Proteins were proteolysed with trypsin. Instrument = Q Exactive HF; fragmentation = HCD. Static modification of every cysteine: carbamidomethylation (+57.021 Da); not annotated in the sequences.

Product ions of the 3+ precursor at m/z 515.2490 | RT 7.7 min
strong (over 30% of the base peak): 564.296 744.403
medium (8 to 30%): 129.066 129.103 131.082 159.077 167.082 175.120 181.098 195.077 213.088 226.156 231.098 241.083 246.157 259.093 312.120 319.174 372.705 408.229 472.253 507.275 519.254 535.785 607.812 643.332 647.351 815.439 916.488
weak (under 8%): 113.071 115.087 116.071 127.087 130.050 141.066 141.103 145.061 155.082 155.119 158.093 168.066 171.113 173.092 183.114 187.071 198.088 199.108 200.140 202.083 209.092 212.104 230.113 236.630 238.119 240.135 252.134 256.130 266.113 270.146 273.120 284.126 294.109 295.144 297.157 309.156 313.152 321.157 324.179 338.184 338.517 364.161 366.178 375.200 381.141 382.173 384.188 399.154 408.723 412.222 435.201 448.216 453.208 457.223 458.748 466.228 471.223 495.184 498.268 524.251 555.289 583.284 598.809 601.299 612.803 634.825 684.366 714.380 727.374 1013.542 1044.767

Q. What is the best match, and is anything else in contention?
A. EEASGGPTAPKAESGR
Confidence in the match: 0.99

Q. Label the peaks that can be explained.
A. 127.09 -> internal GP-CO | 131.08 -> internal AS-CO | 141.07 -> internal AS-H2O | 145.06 -> internal SG | 155.08 -> internal GP | 158.09 -> y1-NH3+ | 159.08 -> internal AS | 171.11 -> internal PT-CO | 173.09 -> internal TA | 175.12 -> y1+ | 181.10 -> internal PT-H2O | 199.11 -> internal PT | 200.14 -> internal KA | 202.08 -> internal SGG | 212.10 -> internal GGP | 226.16 -> internal PK | 231.10 -> a2+ | 238.12 -> internal GPT-H2O | 241.08 -> b2-H2O+ | 252.13 -> internal PTA-H2O | 256.13 -> internal GPT | 259.09 -> b2+ | 270.15 -> internal PTA | 273.12 -> internal ASGG | 312.12 -> b3-H2O+ | 313.15 -> internal GGPT | 319.17 -> y3+ | 324.18 -> y6++ | 372.71 -> y7++ | 399.15 -> b4-H2O+ | 448.22 -> y4+ | 458.75 -> y9++ | 498.27 -> y10-H2O++ | 507.28 -> y10++ | 519.25 -> y5+ | 535.79 -> y11++ | 555.29 -> y12-H2O++ | 564.30 -> y12++ | 598.81 -> y13-H2O++ | 607.81 -> y13++ | 643.33 -> y14++ | 647.35 -> y6+ | 727.37 -> y7-NH3+ | 744.40 -> y7+ | 815.44 -> y8+ | 916.49 -> y9+ | 1013.54 -> y10+

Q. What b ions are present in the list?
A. b2.

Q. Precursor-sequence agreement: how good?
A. Since the calculated m/z is 515.2497, the error works out to -1.5 ppm.